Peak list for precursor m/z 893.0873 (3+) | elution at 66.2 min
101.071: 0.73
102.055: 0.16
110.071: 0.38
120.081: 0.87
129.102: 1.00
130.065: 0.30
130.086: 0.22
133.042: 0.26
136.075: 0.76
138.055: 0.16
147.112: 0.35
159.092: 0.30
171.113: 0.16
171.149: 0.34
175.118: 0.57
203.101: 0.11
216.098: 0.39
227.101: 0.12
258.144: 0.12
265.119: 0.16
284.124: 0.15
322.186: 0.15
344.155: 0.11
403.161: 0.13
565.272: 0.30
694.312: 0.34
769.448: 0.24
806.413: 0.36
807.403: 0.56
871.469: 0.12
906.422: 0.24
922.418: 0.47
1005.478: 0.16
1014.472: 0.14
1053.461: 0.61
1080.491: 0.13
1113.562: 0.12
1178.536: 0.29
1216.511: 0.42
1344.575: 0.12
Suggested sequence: EYQEKIDVLSQQYMDLENEFR
Confidence in the match: secure, 99%
Other possibilities: none close
Monoisotopic mass: 2676.2377 Da
Explained intensity: 61%
Organism: Homo sapiens
Precursor neutral mass: 2676.240 Da
Order taken from the database: E1-D7, L9-Q11, N18-E19
Peak identities: y1 (175.118) | y2 (322.186) | y4 (565.272) | y5 (694.312) | y6 (807.403) | y7 (922.418) | y8 (1053.461) | y9 (1216.511) | y10 (1344.575) | b7 (906.422) | b8 (1005.478) | b19²⁺ (1178.536) | b3-H2O (403.161) | a1 (102.055) | a2 (265.119) | int(SQ) (216.098) | int(EK) (258.144) | int(SQQ) (344.155) | Q immonium (101.071) | F immonium (120.081) | Y immonium (136.075)

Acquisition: The sample derives from Homo sapiens. The sample: material: ejaculated spermatozoa. For digestion, trypsin was used. The technique used to fragment the peptides was HCD.